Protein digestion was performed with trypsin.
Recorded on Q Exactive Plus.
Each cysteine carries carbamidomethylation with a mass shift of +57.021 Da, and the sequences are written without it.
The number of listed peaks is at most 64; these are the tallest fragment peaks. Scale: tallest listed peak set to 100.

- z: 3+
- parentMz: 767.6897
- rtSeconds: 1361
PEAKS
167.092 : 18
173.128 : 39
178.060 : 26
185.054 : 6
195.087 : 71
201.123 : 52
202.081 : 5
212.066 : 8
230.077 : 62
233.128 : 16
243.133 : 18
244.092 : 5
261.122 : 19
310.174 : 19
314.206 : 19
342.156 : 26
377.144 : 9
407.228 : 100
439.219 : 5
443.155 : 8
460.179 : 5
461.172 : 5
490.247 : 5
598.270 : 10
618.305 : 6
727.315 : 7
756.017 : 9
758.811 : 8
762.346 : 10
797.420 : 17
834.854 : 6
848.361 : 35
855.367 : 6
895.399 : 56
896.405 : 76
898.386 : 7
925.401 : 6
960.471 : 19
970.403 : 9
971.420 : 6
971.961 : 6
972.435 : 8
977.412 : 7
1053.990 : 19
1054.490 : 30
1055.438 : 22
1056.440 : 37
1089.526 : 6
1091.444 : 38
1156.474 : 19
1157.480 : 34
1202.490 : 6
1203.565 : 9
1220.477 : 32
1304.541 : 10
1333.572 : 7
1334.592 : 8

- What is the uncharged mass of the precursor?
  From (m/z − 1.00728) × 3 we get 2300.047 Da.

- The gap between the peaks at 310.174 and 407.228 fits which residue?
  Observed difference: 97.054. Matching residue: proline (P). Residue mass: 97.053.

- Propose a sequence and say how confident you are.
  GHFQQEQDKNEYYQVPYK, secure, 99%

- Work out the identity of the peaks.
  310.174 (y2) | 407.228 (y3) | 797.420 (y6) | 1089.526 (y8) | 1203.565 (y9) | 1053.990 (y16(2+)) | 195.087 (b2) | 342.156 (b3) | 598.270 (b5) | 727.315 (b6) | 855.367 (b7) | 970.403 (b8) | 898.386 (b14(2+)) | 167.092 (a2) | 1054.490 (y16(2+) iso1)

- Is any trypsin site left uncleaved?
  1, located after K9.

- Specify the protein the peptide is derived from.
  Vitellogenin (NEZAVI_LOCUS272, A0A9P0H0L1), residues 1004 to 1021.

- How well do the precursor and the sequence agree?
  The mass error is -1.1 ppm, as the calculated m/z is 767.6905.